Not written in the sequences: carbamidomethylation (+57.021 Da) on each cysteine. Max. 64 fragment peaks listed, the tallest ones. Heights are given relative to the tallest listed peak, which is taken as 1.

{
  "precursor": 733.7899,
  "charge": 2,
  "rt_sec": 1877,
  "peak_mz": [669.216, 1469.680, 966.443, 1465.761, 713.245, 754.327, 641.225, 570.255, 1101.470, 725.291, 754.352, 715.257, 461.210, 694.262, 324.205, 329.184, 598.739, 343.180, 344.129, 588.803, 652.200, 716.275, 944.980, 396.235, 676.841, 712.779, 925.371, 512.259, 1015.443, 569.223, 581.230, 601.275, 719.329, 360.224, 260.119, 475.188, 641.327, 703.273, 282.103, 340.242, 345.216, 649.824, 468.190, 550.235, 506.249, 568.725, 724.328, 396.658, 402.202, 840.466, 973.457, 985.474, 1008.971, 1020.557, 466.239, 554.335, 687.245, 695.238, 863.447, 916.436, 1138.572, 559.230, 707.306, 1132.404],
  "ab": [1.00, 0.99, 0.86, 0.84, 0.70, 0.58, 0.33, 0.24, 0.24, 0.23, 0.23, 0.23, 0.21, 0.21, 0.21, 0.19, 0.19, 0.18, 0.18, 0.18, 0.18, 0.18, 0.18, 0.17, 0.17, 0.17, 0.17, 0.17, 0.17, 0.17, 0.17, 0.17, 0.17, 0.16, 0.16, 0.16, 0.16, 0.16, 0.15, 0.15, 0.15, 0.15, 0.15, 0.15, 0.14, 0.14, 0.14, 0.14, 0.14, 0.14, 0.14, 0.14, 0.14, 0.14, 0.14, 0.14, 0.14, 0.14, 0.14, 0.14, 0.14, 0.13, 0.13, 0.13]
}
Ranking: not identified
Measured neutral mass: 1465.565 Da

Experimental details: The sample was taken from Caulobacter vibrioides NA1000. Proteolytic enzyme: trypsin. Instrument used: timsTOF Pro.